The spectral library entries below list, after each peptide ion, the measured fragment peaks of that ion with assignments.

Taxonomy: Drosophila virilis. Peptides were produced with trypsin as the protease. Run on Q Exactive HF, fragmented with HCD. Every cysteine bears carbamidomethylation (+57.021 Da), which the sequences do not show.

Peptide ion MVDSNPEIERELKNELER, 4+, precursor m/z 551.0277
#1 827.94   100 y13++
#2 203.12   57 a2
#3 158.10   26
#4 523.26   25
#5 533.24   23
#6 714.89   23 y11++
#7 303.44   21
#8 210.03   20
#9 205.04   19
#10 178.05   18
#11 779.42   18 y12++
#12 176.02   18
#13 231.05   18
#14 928.98   15 y15++ iso1
#15 660.33   15 y5
#16 819.43   14 y13-NH3++
#17 160.04   13
#18 690.43   13
#19 262.06   12
#20 928.49   8 y15++
#21 658.35   8 y10++
#22 194.03   7
#23 231.12   7 b2
#24 884.96   7 y14++
#25 296.04   7
#26 175.12   7 y1
#27 933.97   6
#28 515.23   6
#29 417.24   6 y3
#30 657.67   6 y16+++
#31 397.00   6
#32 175.07   5 internal-DS-CO
#33 162.10   5
#34 414.20   5
#35 334.17   5
#36 986.00   5 y16++
#37 396.19   5
#38 248.96   5
#39 250.96   5
#40 187.02   5
#41 226.12   5
#42 313.96   4
#43 212.04   4
#44 505.26   4
#45 314.97   4
#46 590.64   4
#47 546.30   4 y4
#48 372.00   4
#49 203.07   4 internal-DS
#50 235.12   4
#51 164.73   4
#52 313.15   4
#53 185.13   3
#54 187.11   3
Probability: 0.99

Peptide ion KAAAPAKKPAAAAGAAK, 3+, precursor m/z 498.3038
#1 129.10   100 y1-H2O
#2 727.41   25 y9
#3 288.04   19
#4 297.19   17 internal-PAK
#5 251.10   13
#6 147.11   13 y1
#7 717.31   13
#8 364.21   13 y9++
#9 501.31   12
#10 682.91   11 y16++
#11 589.21   11
#12 130.09   11 y1-NH3
#13 262.14   10
#14 303.45   10
#15 136.08   6
#16 607.22   6
#17 440.69   6
#18 559.32   6 y7
#19 576.35   4 y13++
#20 160.04   4
#21 252.04   4
#22 359.16   4
#23 425.29   4 internal-PAKK
#24 638.39   4 b7
#25 492.63   4 p-NH3+++
#26 488.28   4 y6
#27 200.14   3 b2
#28 142.03   3
#29 211.01   3
#30 164.72   3
#31 123.73   3
#32 630.36   3 y8
#33 516.73   3
#34 169.10   3
#35 311.17   3 internal-AAAP
#36 342.22   3 b4
#37 218.90   3
#38 647.40   3 y15++
#39 251.06   3
#40 371.58   3
#41 560.32   3
#42 149.44   3
#43 108.74   2
#44 210.03   2
Probability: 0.99

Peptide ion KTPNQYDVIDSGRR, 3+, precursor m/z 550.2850
#1 710.35   100 y12++
#2 129.10   73
#3 303.43   30
#4 661.83   27 y11++
#5 238.14   20 y4++
#6 473.90   20 y12+++
#7 475.27   18 y4
#8 401.73   16 y7++
#9 210.03   15
#10 604.80   12 y10++
#11 175.12   12 y1
#12 761.38   11 y13++ iso1
#13 760.88   11 y13++
#14 336.04   10
#15 540.77   6 y9++
#16 858.44   6
#17 701.84   6 y12-NH3++
#18 230.15   5 b2
#19 215.14   5
#20 618.26   5
#21 701.35   5 y12-H2O++
#22 178.05   5
#23 339.03   5
#24 338.03   4
#25 573.27   4 y5-NH3
#26 596.29   4 y10-NH3++
#27 176.02   4
#28 396.06   4
#29 151.09   4
#30 239.10   4
#31 544.28   4 p-H2O+++
#32 659.35   4
#33 544.94   4
#34 394.06   4
#35 212.10   3 internal-PN
#36 134.99   3
#37 946.44   3
#38 160.04   3
#39 340.16   3 internal-PNQ
#40 262.05   3
#41 337.04   3
#42 590.30   3 y5
#43 579.93   3
#44 705.51   3
#45 661.12   3
#46 221.08   3
#47 415.62   3
#48 257.41   3
#49 188.17   3
#50 274.99   3
#51 136.71   3
#52 185.31   2
#53 273.80   2
Probability: 0.99

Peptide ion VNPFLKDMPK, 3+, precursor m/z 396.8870
#1 229.53   100
#2 303.42   31
#3 89.06   27
#4 488.27   24 y8++
#5 217.82   19
#6 244.17   17 y2
#7 321.03   17
#8 217.13   16
#9 85.01   16
#10 133.09   16
#11 160.04   15
#12 731.41   9 y6
#13 129.10   9 y1-H2O
#14 878.49   8 y7
#15 169.10   8
#16 618.32   7 y5
#17 197.09   7 b2-NH3
#18 245.13   7
#19 84.08   6 Imm-K-NH3
#20 87.03   5
#21 352.51   5
#22 353.21   5
#23 154.00   5
#24 115.02   5
#25 108.74   5
#26 147.11   5 y1
#27 490.23   4 y4
#28 221.61   4
#29 214.12   4 b2
#30 123.73   4
#31 225.06   4
#32 92.02   4
#33 85.92   4
#34 142.03   4
#35 111.78   4
Probability: 0.99